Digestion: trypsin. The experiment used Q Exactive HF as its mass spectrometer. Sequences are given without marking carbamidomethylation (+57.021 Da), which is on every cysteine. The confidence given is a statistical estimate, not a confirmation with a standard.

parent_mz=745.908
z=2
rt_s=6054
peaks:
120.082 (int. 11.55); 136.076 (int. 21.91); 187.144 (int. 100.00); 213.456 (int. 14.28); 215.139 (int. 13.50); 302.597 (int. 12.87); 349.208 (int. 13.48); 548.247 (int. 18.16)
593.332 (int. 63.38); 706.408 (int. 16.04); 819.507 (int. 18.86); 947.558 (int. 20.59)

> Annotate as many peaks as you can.
120.082 -> imm. F, 187.144 -> a2, 215.139 -> b2, 349.208 -> y3, 593.332 -> y5, 706.408 -> y6, 819.507 -> y7, 947.558 -> y8

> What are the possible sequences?
* TLDDVQLLPFTTK (confidence 0.99)